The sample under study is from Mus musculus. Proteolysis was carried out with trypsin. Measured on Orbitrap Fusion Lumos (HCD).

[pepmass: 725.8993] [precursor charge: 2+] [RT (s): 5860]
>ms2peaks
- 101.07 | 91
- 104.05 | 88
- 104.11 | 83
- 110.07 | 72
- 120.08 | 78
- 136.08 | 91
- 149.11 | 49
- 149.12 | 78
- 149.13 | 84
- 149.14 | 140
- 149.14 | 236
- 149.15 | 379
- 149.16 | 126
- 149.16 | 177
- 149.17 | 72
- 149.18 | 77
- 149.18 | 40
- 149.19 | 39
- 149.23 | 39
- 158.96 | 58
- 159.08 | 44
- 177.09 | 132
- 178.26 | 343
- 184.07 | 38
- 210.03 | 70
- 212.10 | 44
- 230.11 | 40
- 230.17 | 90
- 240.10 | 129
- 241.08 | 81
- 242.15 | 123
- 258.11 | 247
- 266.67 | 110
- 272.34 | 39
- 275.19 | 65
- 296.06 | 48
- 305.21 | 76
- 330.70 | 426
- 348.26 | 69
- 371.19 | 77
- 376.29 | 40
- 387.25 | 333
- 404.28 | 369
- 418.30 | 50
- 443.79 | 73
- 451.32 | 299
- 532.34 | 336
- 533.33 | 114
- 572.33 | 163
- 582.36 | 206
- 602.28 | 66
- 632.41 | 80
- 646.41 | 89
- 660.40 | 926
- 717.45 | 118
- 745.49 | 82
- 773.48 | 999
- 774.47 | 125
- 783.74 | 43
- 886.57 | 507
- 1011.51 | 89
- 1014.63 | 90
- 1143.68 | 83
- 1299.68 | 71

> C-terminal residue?
Alanine, A.

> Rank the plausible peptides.
1) (+304.21)-VQQLLQEMSA (confidence 0.99)

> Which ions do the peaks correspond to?
773.48 (b4); 660.40 (b3); 886.57 (b5); 404.28 (b1); 532.34 (b2); 177.09 (y2); 101.07 (Imm-Q); 1014.63 (b6); 104.05 (Imm-M); 1143.68 (b7); 745.49 (a4); 632.41 (a3); 371.19 (int. LQE); 305.21 (cleaved tag); 159.08 (y2-H2O); 376.29 (a1)